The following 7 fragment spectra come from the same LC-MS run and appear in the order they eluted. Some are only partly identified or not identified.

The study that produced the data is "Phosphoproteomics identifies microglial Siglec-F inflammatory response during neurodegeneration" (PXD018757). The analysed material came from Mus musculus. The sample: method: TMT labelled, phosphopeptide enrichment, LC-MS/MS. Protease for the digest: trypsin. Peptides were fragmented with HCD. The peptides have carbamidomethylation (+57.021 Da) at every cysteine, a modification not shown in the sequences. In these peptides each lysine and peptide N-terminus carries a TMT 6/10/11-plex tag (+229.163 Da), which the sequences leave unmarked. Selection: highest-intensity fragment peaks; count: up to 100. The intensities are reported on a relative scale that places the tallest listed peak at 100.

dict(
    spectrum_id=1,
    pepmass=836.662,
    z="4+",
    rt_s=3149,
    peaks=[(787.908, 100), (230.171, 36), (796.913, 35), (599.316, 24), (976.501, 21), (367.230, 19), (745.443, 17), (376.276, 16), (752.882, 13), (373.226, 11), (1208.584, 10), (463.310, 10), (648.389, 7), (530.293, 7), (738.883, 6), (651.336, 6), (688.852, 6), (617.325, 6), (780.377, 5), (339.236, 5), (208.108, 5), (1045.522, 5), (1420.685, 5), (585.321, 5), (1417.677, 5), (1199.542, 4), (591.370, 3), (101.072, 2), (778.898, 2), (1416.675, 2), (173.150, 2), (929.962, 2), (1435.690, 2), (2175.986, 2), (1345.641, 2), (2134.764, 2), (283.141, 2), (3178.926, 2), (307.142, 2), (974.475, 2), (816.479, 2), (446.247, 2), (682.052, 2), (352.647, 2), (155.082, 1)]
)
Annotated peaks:
- 101.072: immonium Q
- 230.171: intact tag
- 283.141: int(PGQ)
- 373.226: y5++
- 376.276: y1+
- 446.247: b2+
- 463.310: y2+
- 591.370: y3+
- 648.389: y4+
- 688.852: b8++
- 745.443: y5+
- 752.882: b9++
- 816.479: y6+
- 929.962: b13-H2O++
- 974.475: b14++
- 1435.690: b24-H3PO4++
Assignment: TDGKEEEEQPSTSATQSS(ph)PAPGQSK (0.35); TDGKEEEEQPSTS(ph)ATQSSPAPGQSK (0.15); TDGKEEEEQPS(ph)TSATQSSPAPGQSK (0.15); TDGKEEEEQPSTSATQS(ph)SPAPGQSK (0.10)
These differ only in where the modification sits.

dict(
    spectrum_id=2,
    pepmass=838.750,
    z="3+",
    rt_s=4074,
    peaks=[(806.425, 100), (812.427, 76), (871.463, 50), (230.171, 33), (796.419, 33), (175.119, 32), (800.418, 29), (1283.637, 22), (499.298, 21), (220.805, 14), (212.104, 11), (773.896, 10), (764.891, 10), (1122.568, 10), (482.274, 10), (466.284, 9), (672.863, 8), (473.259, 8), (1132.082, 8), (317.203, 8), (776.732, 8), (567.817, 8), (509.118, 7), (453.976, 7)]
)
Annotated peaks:
- 175.119: y1+
- 212.104: int(PGG)
- 230.171: intact tag
- 317.203: b1+
- 473.259: b3-H2O+
- 482.274: y5-NH3+
- 499.298: y5+
- 672.863: b9-H3PO4++
- 871.463: y9+
- 1283.637: y13+
Assignment: SSSKESS(ph)PNSNPSTSPGGIR (0.45); SSS(ph)KESSPNSNPSTSPGGIR (0.20); SS(ph)SKESSPNSNPSTSPGGIR (0.15); SSSKES(ph)SPNSNPSTSPGGIR (0.05)
These differ only in where the modification sits.
Protein's organism: Mus musculus

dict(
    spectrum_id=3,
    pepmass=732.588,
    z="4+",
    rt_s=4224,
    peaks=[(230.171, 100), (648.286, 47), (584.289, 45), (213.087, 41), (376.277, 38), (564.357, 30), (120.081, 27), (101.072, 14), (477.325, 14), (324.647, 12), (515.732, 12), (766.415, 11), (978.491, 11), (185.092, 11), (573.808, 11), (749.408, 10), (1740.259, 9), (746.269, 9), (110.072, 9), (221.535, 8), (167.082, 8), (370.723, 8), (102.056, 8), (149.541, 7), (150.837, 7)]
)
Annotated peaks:
- 101.072: immonium Q
- 102.056: immonium E
- 120.081: immonium F
- 230.171: intact tag
- 376.277: y1+
- 477.325: y2+
- 564.357: y3+
- 648.286: b4-H3PO4+
- 746.269: b4+
- 749.408: int(FDKE)
- 766.415: y5+
- 978.491: y7+
Assignment: S(ph)M(ox)SDPDQDFDKEPDSDSTK (0.45); SM(ox)S(ph)DPDQDFDKEPDSDSTK (0.45)
These differ only in where the modification sits.
Protein's organism: Mus musculus

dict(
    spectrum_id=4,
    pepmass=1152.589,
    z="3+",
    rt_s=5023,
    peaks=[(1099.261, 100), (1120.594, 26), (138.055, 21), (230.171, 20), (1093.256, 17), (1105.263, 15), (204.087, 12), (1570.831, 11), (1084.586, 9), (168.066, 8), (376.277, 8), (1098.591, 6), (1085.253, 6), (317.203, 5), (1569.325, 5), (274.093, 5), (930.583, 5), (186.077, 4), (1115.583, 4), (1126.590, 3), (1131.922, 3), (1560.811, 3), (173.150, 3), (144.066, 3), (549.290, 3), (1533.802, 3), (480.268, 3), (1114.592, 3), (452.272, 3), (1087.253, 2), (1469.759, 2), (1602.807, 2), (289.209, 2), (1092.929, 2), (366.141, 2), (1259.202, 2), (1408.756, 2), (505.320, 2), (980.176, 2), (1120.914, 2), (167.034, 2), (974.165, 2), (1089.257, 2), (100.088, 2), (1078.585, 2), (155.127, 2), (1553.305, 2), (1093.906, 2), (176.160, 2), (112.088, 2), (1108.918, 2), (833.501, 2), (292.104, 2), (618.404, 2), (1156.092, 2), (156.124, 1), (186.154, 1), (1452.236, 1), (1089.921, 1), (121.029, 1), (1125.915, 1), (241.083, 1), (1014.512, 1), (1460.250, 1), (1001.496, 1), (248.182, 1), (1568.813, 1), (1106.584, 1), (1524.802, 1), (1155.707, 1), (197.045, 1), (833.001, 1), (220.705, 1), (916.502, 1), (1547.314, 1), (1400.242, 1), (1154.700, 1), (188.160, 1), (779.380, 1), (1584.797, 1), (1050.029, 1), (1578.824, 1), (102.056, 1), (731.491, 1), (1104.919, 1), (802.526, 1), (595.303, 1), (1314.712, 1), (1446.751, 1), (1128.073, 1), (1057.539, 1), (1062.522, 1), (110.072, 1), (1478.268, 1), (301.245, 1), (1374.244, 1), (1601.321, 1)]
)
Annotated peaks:
- 102.056: immonium E
- 112.088: immonium R-NH3
- 230.171: intact tag
- 289.209: a1+
- 317.203: b1+
- 376.277: y1+
- 452.272: a2+
- 480.268: b2+
- 505.320: y2+
- 549.290: b3-H3PO4+
- 618.404: y3+
- 731.491: y4+
- 779.380: b5-H3PO4+
- 802.526: y5+
- 1154.700: y9-CH4SO+
- 1155.707: y9-CH4SO+ isotope
Assignment: SYS(ph)TESYGASQTRPVSARPTM(ox)AALLEK (0.40); SYST(ph)ESYGASQTRPVSARPTM(ox)AALLEK (0.10); SYSTESYGASQTRPVSARPT(ph)M(ox)AALLEK (0.10); SYSTESY(ph)GASQTRPVSARPTM(ox)AALLEK (0.10)
These differ only in where the modification sits.

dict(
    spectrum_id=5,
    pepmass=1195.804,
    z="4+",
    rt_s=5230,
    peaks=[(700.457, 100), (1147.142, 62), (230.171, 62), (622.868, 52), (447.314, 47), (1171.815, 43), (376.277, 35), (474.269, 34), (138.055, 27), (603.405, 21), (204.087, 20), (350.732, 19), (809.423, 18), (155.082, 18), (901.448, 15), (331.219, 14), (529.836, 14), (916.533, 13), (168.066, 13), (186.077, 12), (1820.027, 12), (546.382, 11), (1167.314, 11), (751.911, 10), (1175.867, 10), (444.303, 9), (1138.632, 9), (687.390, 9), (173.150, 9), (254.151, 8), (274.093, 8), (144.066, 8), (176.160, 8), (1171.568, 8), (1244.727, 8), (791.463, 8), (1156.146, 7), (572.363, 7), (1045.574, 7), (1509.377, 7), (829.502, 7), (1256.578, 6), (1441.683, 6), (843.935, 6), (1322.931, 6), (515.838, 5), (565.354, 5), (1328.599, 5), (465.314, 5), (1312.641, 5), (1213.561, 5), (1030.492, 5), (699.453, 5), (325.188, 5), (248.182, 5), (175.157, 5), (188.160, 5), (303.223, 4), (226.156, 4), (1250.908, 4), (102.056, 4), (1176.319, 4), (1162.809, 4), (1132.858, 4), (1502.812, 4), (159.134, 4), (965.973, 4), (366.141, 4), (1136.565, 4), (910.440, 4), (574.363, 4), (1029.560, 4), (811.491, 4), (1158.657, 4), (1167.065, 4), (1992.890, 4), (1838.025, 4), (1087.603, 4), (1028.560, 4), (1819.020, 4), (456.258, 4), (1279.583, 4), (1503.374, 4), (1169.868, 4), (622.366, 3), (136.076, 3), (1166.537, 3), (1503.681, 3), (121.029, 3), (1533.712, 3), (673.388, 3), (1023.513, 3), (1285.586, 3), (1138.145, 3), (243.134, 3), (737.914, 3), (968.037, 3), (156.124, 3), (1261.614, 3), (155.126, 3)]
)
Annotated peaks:
- 102.056: immonium E
- 136.076: immonium Y
- 155.082: int(PG)
- 230.171: intact tag
- 243.134: int(EL)
- 254.151: int(PGV)
- 303.223: a1+
- 325.188: int(PGVA)
- 331.219: b1+
- 350.732: y5++
- 376.277: y1+
- 444.303: b2+
- 447.314: y2+
- 465.314: b4++
- 529.836: b5++
- 546.382: y3+
- 565.354: b6++
- 572.363: b3+
- 603.405: y4+
- 622.868: b7++
- 687.390: b8++
- 700.457: y5+
- 751.911: b9++
- 809.423: b10++
- 811.491: y6-H2O+
- 829.502: y6+
- 843.935: b11-H3PO4++
- 901.448: b12-H3PO4++
- 916.533: y7+
- 965.973: b13-H3PO4++
- 1023.513: y16++
- 1030.492: b14-H3PO4++
- 1045.574: y8+
- 1136.565: y18++
- 1158.657: y9+
- 1244.727: b7+
- 1261.614: y20++
- 1502.812: b9+
Assignment: TLQKEADEEDS(ph)DEETSYPERSEQEEELESEPGVAK (0.99)
PTMs: phosphorylation on S11 | Matched intensity: 54% | Protein's organism: Mus musculus | Stretches of unproven order: S11-T15, S16-Y17, P18-E19, R20-E26

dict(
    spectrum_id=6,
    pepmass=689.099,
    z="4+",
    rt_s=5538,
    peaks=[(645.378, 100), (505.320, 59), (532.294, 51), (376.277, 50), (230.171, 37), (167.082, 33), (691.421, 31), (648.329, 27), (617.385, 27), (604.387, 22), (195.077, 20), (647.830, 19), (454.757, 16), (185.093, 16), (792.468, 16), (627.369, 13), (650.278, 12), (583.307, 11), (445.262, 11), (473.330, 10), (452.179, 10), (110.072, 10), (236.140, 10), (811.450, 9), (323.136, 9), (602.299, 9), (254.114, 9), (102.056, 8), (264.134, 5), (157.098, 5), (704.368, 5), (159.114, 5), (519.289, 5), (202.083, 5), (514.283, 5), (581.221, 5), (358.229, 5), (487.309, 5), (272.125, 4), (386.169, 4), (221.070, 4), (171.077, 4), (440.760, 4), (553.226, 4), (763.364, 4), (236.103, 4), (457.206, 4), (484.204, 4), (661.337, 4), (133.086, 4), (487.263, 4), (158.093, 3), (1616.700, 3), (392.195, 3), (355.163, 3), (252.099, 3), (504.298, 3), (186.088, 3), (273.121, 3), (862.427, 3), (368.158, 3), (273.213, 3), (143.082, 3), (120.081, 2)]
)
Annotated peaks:
- 102.056: immonium E
- 157.098: int(PS-CO)
- 158.093: int(NA-CO)
- 167.082: int(PS-H2O)
- 185.093: int(PS)
- 186.088: int(NA)
- 202.083: int(SN)
- 230.171: intact tag
- 254.114: int(PSS-H2O)
- 272.125: int(PSS)
- 273.121: int(SNA)
- 355.163: int(PQE)
- 358.229: b1+
- 376.277: y1+
- 386.169: int(PSSN)
- 445.262: b2+
- 457.206: int(PSSNA)
- 484.204: int(PQEE)
- 487.309: y2-H2O+
- 504.298: a3+
- 505.320: y2+
- 514.283: b3-H2O+
- 532.294: b3+
- 604.387: y3+
- 617.385: a4+
- 627.369: b4-H2O+
- 645.378: b4+
- 691.421: y4+
- 792.468: y5+
- 811.450: b6-H3PO4+
Assignment: QSSLPS(ph)PQEELPSSNATSVEK (0.99)
PTMs: phosphorylation on S6 | Matched intensity: 69% | Protein's organism: Mus musculus | Stretches of unproven order: P5-A16

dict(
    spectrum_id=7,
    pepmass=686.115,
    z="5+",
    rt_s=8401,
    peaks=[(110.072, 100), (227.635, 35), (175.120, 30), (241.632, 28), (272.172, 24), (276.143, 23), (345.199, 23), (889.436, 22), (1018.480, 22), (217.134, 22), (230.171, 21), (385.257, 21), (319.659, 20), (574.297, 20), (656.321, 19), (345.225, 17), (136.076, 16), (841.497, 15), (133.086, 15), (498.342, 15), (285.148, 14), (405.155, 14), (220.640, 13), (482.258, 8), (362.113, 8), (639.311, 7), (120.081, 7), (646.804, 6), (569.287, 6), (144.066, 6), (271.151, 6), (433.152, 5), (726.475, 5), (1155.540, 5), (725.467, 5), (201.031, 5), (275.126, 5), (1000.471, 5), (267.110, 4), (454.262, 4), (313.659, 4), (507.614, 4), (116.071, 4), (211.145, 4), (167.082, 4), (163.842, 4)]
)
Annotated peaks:
- 110.072: immonium H
- 120.081: immonium F
- 136.076: immonium Y
- 175.120: y1+
- 230.171: intact tag
- 241.632: b2++
- 267.110: int(HE)
- 275.126: int(HH)
- 276.143: b3-H2O++
- 285.148: b3++
- 319.659: b4-H2O++
- 345.199: b1+
- 345.225: y3+
- 454.262: a2+
- 482.258: b2+
- 569.287: b3+
- 574.297: y5+
- 646.804: y11++
- 656.321: b4+
- 889.436: y8+
- 1000.471: y9-H2O+
- 1018.480: y9+
- 1155.540: y10+
Assignment: DHSSPFYS(ph)PSHNGLLADHHESLDNDVAR (0.45); DHSS(ph)PFYSPSHNGLLADHHESLDNDVAR (0.20); DHSSPFY(ph)SPSHNGLLADHHESLDNDVAR (0.10); DHSSPFYSPS(ph)HNGLLADHHESLDNDVAR (0.10)
These differ only in where the modification sits.
Protein's organism: Mus musculus